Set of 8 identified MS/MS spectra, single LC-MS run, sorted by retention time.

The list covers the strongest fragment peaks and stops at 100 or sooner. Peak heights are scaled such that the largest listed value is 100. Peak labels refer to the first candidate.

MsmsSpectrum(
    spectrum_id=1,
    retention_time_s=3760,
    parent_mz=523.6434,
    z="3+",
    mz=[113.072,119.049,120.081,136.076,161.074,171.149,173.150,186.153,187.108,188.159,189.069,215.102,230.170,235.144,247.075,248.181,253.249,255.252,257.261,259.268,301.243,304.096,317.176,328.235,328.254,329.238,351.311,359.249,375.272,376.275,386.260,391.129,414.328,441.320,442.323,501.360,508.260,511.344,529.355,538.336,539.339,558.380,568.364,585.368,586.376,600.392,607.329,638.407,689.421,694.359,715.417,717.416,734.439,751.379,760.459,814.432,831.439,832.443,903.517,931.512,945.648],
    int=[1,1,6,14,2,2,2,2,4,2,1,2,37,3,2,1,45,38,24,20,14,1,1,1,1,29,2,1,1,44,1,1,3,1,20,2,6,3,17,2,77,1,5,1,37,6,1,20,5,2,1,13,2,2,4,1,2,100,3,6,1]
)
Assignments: y1+ = 376.275, y2+ = 539.339, y3+ = 638.407, b1+ = 329.238, b2+ = 442.323, b3+ = 529.355, b4+ = 586.376, b5+ = 717.416, b6+ = 832.443, b7+ = 931.512, y1-NH3+ = 359.249, b3-H2O+ = 511.344, b4-H2O+ = 568.364, b6-H2O+ = 814.432, a1+ = 301.243, a2+ = 414.328, a3+ = 501.360, a4+ = 558.380, a5+ = 689.421, a7+ = 903.517, int(GM-CO) = 161.074, int(DV-CO) = 187.108, int(GM) = 189.069, int(DV) = 215.102, int(MD) = 247.075, int(GMD) = 304.096, int(SGMD) = 391.129, Imm-Y = 136.076, intact tag = 230.170
Proposed peptide: (tmt)-VLSGMDVVYK(tmt)
Reliability: high
Not ruled out: none
Mass error: +2.2 ppm; Taxon: Pisum sativum; Observed mass: 1567.908 Da

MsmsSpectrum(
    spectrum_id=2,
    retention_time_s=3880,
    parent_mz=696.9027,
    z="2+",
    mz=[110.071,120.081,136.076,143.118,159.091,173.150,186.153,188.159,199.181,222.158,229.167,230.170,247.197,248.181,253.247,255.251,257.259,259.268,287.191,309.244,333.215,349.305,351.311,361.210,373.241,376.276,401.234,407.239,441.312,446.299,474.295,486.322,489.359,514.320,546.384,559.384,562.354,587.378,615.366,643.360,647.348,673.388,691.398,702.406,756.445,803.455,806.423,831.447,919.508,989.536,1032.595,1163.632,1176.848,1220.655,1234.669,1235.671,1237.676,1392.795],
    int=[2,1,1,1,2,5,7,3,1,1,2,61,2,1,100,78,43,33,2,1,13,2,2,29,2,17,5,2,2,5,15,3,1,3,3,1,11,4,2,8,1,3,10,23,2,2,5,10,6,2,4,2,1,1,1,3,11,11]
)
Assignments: y1+ = 376.276, y2+ = 562.354, y3+ = 691.398, y4+ = 806.423, y5+ = 919.508, y6+ = 1032.595, b1+ = 361.210, b2+ = 474.295, b3+ = 587.378, b4+ = 702.406, b5+ = 831.447, y3-H2O+ = 673.388, a1+ = 333.215, a2+ = 446.299, a3+ = 559.384, a5+ = 803.455, precursor+ = 1392.795, Imm-W = 159.091, intact tag = 230.170
Proposed peptide: (tmt)-MILDEWK(tmt)
Reliability: high
Not ruled out: none
Mass error: +1.4 ppm; Taxon: Pisum sativum; Observed mass: 1391.791 Da

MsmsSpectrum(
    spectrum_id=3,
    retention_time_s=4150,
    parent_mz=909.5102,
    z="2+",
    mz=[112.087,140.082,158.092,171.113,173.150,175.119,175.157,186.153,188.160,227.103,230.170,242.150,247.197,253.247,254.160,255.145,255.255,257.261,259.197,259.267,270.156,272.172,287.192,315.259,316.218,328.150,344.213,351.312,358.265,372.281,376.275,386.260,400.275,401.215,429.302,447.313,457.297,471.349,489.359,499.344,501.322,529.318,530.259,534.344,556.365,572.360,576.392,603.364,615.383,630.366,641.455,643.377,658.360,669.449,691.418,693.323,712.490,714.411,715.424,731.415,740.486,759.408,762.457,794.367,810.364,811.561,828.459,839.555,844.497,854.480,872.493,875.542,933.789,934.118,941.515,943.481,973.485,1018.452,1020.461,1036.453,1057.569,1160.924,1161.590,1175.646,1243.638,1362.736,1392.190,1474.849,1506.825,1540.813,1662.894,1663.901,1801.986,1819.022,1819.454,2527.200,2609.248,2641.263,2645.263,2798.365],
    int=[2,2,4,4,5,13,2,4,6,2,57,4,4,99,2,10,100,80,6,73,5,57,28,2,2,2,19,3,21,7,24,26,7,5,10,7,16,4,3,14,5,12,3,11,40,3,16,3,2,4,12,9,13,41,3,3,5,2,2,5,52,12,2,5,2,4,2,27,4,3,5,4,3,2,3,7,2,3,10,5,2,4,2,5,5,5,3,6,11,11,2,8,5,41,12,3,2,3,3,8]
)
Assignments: y1+ = 376.275, y2+ = 489.359, y3+ = 576.392, y4+ = 691.418, y5+ = 762.457, y6+ = 875.542, y9+ = 1175.646, b1+ = 344.213, b2+ = 457.297, b3+ = 643.377, b4+ = 714.411, b5+ = 828.459, b6+ = 943.481, y1-H2O+ = 358.265, y2-H2O+ = 471.349, a1+ = 316.218, a2+ = 429.302, a3+ = 615.383, intact tag = 230.170
Proposed peptide: (tmt)-NIWANDLADSLK(tmt)
Reliability: fairly high
Not ruled out: none
Mass error: -1.7 ppm; Observed mass: 1817.006 Da

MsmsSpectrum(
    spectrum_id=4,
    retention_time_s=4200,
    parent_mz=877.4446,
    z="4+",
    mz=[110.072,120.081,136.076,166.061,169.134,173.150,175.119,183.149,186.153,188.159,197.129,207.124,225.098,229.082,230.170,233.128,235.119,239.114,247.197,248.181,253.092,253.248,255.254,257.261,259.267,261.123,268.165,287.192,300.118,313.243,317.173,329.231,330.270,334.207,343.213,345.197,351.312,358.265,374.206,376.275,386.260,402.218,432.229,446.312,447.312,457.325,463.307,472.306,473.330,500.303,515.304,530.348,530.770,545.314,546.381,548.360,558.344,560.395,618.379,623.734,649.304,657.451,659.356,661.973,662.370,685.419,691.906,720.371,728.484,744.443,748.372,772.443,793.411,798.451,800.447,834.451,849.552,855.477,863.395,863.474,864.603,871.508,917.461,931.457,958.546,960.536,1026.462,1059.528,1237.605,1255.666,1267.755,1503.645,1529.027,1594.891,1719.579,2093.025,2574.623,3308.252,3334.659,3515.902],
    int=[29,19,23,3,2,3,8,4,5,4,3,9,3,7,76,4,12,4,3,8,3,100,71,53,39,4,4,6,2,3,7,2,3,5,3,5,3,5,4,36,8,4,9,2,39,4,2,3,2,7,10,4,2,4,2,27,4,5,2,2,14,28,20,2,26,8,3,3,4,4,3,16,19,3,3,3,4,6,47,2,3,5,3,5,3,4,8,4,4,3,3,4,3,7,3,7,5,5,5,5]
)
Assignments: y1+ = 376.275, y2+ = 447.312, y3+ = 548.360, y4+ = 685.419, y4++ = 343.213, y5+ = 800.447, y8+ = 1059.528, b1+ = 287.192, b2+ = 386.260, b3+ = 500.303, b4+ = 649.304, b5+ = 748.372, b6+ = 863.395, b7+ = 1026.462, b12+ = 1503.645, y3-H2O+ = 530.348, y4-H2O++ = 334.207, a2+ = 358.265, a3+ = 472.306, a5+ = 720.371, int(PYL) = 374.206, int(K[+229.1629]PY) = 618.379, Imm-H = 110.072, Imm-F = 120.081, Imm-Y = 136.076, intact tag = 230.170
Proposed peptide: [+229.1629]-GVNC[+45.9877]VDYFTGGDK[+229.1629]PYLITGSDDHTAK[+229.1629]
Reliability: fairly high
Not ruled out: none
Observed mass: 3505.749 Da

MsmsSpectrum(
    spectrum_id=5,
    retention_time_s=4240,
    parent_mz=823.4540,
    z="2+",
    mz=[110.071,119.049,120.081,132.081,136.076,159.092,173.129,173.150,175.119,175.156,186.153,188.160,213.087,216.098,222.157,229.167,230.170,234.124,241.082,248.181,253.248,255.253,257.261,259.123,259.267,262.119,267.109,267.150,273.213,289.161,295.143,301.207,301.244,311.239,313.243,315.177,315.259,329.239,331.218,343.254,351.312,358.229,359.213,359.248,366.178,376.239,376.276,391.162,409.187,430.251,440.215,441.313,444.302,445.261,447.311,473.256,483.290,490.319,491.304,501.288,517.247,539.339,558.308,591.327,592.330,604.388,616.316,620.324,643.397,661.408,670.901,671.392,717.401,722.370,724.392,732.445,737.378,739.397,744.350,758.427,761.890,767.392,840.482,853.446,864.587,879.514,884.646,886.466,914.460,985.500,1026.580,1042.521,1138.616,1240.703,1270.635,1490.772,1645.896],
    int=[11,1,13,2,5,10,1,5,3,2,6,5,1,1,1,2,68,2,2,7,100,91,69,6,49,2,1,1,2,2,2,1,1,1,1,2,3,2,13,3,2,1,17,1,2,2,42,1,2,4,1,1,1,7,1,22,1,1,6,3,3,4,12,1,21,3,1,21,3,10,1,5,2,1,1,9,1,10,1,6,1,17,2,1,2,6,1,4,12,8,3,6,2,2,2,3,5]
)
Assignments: y1+ = 376.276, y2+ = 491.304, y3+ = 604.388, y4+ = 661.408, y5+ = 732.445, y6+ = 879.514, y7+ = 1026.580, b1+ = 359.213, b2+ = 473.256, b3+ = 620.324, b4+ = 767.392, b5+ = 914.460, b6+ = 985.500, b7+ = 1042.521, b9+ = 1270.635, y1-NH3+ = 359.248, y4-H2O+ = 643.397, a1+ = 331.218, a2+ = 445.261, a3+ = 592.330, a4+ = 739.397, a5+ = 886.466, precursor+ = 1645.896, int(FFA) = 366.178, int(NFF) = 409.187, Imm-F = 120.081, intact tag = 230.170
Proposed peptide: (tmt)-ENFFFAGIDK(tmt)
Reliability: high
Not ruled out: none
Mass error: +1.0 ppm; Taxon: Pisum sativum; Observed mass: 1644.893 Da

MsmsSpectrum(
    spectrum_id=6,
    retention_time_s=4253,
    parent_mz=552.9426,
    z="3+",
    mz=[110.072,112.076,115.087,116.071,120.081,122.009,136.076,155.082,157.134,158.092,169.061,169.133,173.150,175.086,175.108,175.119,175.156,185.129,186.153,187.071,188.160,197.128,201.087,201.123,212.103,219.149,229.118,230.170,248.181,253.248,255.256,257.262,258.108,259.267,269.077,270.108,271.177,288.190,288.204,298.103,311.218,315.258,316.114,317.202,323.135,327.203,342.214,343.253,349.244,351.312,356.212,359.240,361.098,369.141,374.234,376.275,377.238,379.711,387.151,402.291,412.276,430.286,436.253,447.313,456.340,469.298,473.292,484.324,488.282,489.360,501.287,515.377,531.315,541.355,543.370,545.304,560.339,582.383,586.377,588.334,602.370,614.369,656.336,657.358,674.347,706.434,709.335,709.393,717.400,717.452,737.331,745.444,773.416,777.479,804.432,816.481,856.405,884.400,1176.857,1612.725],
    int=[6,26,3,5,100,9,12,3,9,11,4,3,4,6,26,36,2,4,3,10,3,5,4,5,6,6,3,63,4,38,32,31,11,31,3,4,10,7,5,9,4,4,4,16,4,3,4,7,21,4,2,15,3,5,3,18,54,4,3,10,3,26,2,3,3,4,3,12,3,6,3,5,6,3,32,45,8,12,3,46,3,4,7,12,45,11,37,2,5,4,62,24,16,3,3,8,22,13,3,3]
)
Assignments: y1+ = 175.119, y2+ = 288.204, y3+ = 359.240, y4+ = 488.282, y5+ = 545.304, y6+ = 674.347, y7+ = 773.416, b1+ = 377.238, b3+ = 531.315, b4+ = 588.334, b5+ = 737.331, b6+ = 884.400, y1-NH3+ = 158.092, y2-NH3+ = 271.177, y3-NH3+ = 342.214, y6-H2O+ = 656.336, a1+ = 349.244, a4+ = 560.339, a5+ = 709.335, a6+ = 856.405, int(PGG) = 212.103, int(GEA) = 258.108, int(EGE-H2O) = 298.103, int(EGE) = 316.114, int(PGGC[+45.9877]) = 361.098, int(EGEA) = 387.151, Imm-F = 120.081, intact tag = 230.170
Proposed peptide: [+229.1629]-FPGGC[+45.9877]FVEGEALR
Reliability: fairly high
Not ruled out: none
Observed mass: 1655.806 Da

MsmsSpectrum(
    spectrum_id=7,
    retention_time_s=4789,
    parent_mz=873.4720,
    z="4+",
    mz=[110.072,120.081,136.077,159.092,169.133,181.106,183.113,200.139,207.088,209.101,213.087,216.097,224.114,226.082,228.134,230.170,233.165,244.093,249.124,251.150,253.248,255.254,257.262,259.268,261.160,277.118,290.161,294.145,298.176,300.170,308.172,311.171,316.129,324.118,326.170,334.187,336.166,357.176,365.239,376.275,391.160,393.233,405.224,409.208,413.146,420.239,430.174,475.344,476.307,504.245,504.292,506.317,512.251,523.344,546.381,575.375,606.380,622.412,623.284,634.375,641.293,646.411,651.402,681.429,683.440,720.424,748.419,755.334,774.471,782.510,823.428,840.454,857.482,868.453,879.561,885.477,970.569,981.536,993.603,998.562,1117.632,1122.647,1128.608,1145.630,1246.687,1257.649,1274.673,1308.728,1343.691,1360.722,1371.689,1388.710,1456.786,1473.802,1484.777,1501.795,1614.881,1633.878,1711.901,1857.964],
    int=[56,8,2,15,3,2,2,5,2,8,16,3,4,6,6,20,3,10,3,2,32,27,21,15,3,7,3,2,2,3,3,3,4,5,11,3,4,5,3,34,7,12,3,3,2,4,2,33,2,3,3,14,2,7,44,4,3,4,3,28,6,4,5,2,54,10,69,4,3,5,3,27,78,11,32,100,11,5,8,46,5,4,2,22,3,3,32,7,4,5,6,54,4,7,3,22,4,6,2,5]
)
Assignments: y1+ = 376.275, y2+ = 475.344, y3+ = 546.381, y4+ = 683.440, y5+ = 782.510, y6+ = 879.561, y7+ = 993.603, y8+ = 1122.647, y9+ = 1308.728, y12+ = 1633.878, b1+ = 393.233, b2+ = 506.317, b3+ = 634.375, b4+ = 748.419, b5+ = 885.477, b6+ = 998.562, b7+ = 1145.630, b8+ = 1274.673, b9+ = 1388.710, b10+ = 1501.795, b11+ = 1614.881, b13+ = 1857.964, b5-NH3+ = 868.453, b6-NH3+ = 981.536, b7-NH3+ = 1128.608, b8-NH3+ = 1257.649, b9-NH3+ = 1371.689, b10-NH3+ = 1484.777, b12-NH3+ = 1711.901, a1+ = 365.239, a3+ = 606.380, a4+ = 720.424, a5+ = 857.482, a6+ = 970.569, a7+ = 1117.632, a9+ = 1360.722, a10+ = 1473.802, int(HA-CO) = 181.106, int(NI-CO) = 200.139, int(HA) = 209.101, int(PD) = 213.087, int(EN-CO) = 216.097, int(EN-H2O) = 226.082, int(NI) = 228.134, int(LF-CO) = 233.165, int(EN) = 244.093, int(FE-CO) = 249.124, int(HL) = 251.150, int(LF) = 261.160, int(FE) = 277.118, int(LW) = 300.170, int(VHA) = 308.172, int(NPV) = 311.171, int(WE) = 316.129, int(PDL) = 326.170, int(PVH) = 334.187, int(ENI) = 357.176, int(FEN) = 391.160, int(PVHA) = 405.224, int(WEN) = 430.174, int(LFEN) = 504.245, int(PVHAV) = 504.292, int(PDLW) = 512.251, int(PDLWE) = 641.293, int(PDLWEN) = 755.334, Imm-H = 110.072, Imm-F = 120.081, Imm-Y = 136.077, Imm-W = 159.092, intact tag = 230.170
Proposed peptide: (tmt)-YLQNHLFENILNEPDLWENPVHAVK(tmt)
Reliability: high
Not ruled out: none
Mass error: +4.0 ppm; Taxon: Pisum sativum; Observed mass: 3489.859 Da

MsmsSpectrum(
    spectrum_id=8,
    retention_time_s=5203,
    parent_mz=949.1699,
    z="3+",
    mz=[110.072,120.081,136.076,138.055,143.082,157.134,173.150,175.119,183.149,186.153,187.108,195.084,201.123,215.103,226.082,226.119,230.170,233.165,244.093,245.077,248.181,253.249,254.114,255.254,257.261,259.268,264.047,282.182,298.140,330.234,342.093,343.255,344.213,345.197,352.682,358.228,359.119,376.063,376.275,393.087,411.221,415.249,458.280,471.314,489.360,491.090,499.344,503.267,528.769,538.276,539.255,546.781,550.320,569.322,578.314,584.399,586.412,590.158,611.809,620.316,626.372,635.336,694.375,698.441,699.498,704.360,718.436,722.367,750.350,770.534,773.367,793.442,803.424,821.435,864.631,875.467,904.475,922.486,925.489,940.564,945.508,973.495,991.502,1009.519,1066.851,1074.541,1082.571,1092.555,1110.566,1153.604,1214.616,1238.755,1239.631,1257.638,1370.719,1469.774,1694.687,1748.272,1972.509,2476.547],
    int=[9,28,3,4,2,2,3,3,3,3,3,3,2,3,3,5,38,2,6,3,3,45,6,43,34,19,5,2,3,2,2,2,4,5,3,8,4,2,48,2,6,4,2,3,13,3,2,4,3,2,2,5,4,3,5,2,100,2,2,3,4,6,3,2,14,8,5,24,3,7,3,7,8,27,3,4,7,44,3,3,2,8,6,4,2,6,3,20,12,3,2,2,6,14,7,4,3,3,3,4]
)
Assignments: y1+ = 376.275, y2+ = 489.360, y3+ = 586.412, y4+ = 699.498, y5+ = 770.534, b1+ = 358.228, b2+ = 415.249, b3+ = 578.314, b4+ = 635.336, b5+ = 722.367, b6+ = 821.435, b7+ = 922.486, b8+ = 1009.519, b9+ = 1110.566, b10+ = 1257.638, b11+ = 1370.719, b12+ = 1469.774, b5-H2O+ = 704.360, b6-H2O+ = 803.424, b7-H2O+ = 904.475, b8-H2O+ = 991.502, b9-H2O+ = 1092.555, b10-H2O+ = 1239.631, a1+ = 330.234, a3+ = 550.320, a5+ = 694.375, a6+ = 793.442, a9+ = 1082.571, int(SV) = 187.108, int(VT) = 201.123, int(DV) = 215.103, int(NE-H2O) = 226.082, int(NE) = 244.093, int(ED) = 245.077, int(C[+45.9877]N) = 264.047, int(AIP) = 282.182, int(NED) = 359.119, int(C[+45.9877]NE) = 393.087, Imm-F = 120.081, Imm-Y = 136.076, intact tag = 230.170
Proposed peptide: [+229.1629]-QGYGSVTSTFIVC[+45.9877]NEDVAIPLK[+229.1629]
Reliability: fairly high
Not ruled out: none
Taxon: Pisum sativum; Observed mass: 2844.488 Da

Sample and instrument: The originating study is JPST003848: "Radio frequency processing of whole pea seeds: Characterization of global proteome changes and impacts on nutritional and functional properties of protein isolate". The sample derives from Lathyrus oleraceus subsp. oleraceus. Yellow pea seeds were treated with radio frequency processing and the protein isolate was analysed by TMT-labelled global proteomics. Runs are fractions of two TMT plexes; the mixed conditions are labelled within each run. Experimental condition: material: seed protein isolate. enzyme=trypsin. MS used: Q Exactive.